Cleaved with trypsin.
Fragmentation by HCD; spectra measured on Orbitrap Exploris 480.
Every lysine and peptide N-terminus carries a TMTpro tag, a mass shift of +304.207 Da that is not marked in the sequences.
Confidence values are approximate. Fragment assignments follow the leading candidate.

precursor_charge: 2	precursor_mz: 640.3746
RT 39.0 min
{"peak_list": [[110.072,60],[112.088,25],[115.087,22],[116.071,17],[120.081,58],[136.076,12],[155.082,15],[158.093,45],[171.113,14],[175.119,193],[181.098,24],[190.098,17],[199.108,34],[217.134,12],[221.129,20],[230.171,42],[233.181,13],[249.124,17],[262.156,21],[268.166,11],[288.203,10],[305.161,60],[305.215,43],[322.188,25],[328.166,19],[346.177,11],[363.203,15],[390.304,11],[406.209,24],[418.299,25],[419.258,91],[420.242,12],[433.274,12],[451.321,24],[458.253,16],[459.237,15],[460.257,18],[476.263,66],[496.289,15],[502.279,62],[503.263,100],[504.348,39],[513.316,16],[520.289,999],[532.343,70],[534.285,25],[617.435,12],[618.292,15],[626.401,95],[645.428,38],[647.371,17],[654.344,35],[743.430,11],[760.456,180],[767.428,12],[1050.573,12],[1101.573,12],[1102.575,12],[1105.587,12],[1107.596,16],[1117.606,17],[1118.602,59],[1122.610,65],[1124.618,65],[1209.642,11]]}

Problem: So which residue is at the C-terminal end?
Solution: R = arginine.

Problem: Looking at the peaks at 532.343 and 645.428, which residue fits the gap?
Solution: For a gap of 113.085, the match is leucine or isoleucine (L/I), with residue mass 113.084.

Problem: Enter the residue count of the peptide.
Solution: It contains 8 residues.

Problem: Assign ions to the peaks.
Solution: {"175.119": "y1", "322.188": "y2", "520.289": "y4", "419.258": "b1", "532.343": "b2", "645.428": "b3", "760.456": "b4", "158.093": "y1-NH3", "305.161": "y2-NH3", "406.209": "y3-NH3", "502.279": "y4-H2O", "503.263": "y4-NH3", "618.292": "y5-NH3", "743.430": "b4-NH3", "504.348": "a2", "617.435": "a3", "171.113": "internal-PT-CO", "181.098": "internal-PT-H2O", "199.108": "internal-PT", "221.129": "internal-TF-CO", "249.124": "internal-TF", "328.166": "internal-PTF-H2O", "346.177": "internal-PTF", "112.088": "R-NH3 immonium", "120.081": "F immonium", "305.215": "tag ion"}

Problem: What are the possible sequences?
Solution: NIIDPTFR
Match probability: 99%
Likely co-fragmented peptide: YADLPGIAR/2 at m/z 640.37, with y5 513.316, y6 626.401, b3 654.344, b4 767.428